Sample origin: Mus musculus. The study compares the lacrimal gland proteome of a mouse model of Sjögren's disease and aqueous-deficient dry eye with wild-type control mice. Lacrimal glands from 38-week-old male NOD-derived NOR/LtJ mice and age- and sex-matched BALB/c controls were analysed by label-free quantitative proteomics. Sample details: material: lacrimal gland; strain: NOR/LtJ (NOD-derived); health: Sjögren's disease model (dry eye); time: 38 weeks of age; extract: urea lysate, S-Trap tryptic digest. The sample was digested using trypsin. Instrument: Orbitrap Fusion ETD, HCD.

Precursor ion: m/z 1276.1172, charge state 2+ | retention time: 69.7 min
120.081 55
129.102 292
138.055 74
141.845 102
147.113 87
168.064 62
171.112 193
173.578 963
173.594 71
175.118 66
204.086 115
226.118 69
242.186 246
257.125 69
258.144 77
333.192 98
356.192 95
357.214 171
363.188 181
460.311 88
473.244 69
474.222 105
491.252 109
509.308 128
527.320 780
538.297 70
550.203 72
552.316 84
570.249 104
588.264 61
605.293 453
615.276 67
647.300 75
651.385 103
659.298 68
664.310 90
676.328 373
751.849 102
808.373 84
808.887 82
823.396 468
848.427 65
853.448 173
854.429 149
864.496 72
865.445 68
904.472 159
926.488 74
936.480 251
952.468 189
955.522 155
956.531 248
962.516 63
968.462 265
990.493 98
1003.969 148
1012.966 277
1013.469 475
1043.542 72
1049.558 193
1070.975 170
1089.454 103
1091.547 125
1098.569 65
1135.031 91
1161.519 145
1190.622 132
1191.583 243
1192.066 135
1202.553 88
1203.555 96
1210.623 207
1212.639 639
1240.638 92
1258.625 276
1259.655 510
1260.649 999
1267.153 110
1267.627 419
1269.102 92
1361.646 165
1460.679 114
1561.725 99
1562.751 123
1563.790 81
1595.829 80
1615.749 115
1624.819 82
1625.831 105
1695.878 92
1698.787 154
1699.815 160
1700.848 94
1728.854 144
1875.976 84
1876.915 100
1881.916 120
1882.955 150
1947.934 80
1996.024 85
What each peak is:
y1 +K 147.113
y3 +SE 363.188
y4 +Q 491.252
y5 +N 605.293
y6 +A 676.328
y7 +F 823.396
y8 +L 936.480
y9 +L 1049.558
y10 +Y 1212.639
y11 +C(+45.99) 1361.646
y12 +V 1460.679
y13 +T 1561.725
y14 +H 1698.787
y17 2+ +PND 1012.966
b2 +AV 171.112
b5 +LKD 527.320
b8 +PND 853.448
b9 +H 990.493
b10 +T 1091.547
b11 +V 1190.622
b13 2+ +C(+45.99)Y 751.849
b14 +L 1615.749
b14 2+ 808.373
b15 +L 1728.854
y1-H2O 129.102
y2-H2O 258.144
y4-H2O 473.244
y4-NH3 474.222
y5-NH3 588.264
y6-NH3 659.298
y17-H2O 2+ 1003.969
b5-H2O 509.308
a15 1700.848
p-NH3 2+ 1267.627
int. LKD 357.214
int. PNDHTV 664.310
immonium F 120.081
y17 2+ isotope 1013.469
Top hit: AVLKDPNDHTVC(+45.99)YLLFANQSEK, 0.99
Formula: C112H175N29O35S2 | Theoretical neutral mass: 2550.2247 Da | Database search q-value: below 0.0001 | From protein: NADH-cytochrome b5 reductase 3 (Cyb5r3, Q9DCN2) | Precursor neutral mass: 2550.220 Da | Order not fixed by the main ion series: A1-V2, L3-D5, P6-D8, S20-E21